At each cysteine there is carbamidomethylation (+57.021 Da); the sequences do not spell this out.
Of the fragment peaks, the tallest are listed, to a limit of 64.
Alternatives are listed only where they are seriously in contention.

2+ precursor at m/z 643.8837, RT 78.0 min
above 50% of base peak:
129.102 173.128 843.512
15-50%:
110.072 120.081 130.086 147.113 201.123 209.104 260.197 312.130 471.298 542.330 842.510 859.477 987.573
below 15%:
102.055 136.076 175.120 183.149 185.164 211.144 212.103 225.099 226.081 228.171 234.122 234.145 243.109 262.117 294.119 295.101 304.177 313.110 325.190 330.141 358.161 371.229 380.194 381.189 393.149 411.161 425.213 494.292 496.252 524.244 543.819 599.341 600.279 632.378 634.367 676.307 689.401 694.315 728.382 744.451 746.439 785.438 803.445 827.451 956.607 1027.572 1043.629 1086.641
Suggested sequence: SIVKDELLEIK
Confidence: near certain
Monoisotopic mass: 1285.7493 Da
Precursor error: +2.7 ppm
Backbone bonds with an ion: 7 of 10
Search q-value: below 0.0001
Source protein: DNA gyrase subunit A (gyrA, A0ABN0BA72)
Observed mass: 1285.753 Da
Stretches of unproven order: S1-I2, E6-L7, L8-E9
Peak labels:
y1: 147.113
y2: 260.197
y6: 744.451
y7: 859.477
y8: 987.573
y8(2+): 494.292
y9: 1086.641
y9(2+): 543.819
b2: 201.123
b7: 785.438
b9: 1027.572
y1-H2O: 129.102
y1-NH3: 130.086
y3-H2O: 371.229
a2: 173.128
internal DEL: 358.161
imm E: 102.055

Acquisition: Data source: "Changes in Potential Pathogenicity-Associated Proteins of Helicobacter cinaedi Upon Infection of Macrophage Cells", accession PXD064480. The sample derives from Helicobacter cinaedi CCUG 18818 = ATCC BAA-847. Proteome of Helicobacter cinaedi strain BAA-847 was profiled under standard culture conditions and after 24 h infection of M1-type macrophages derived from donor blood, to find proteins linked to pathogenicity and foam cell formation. Experimental condition: strain: ATCC BAA-847. Enzyme used for proteolysis: trypsin. Spectra were acquired on Q Exactive HF.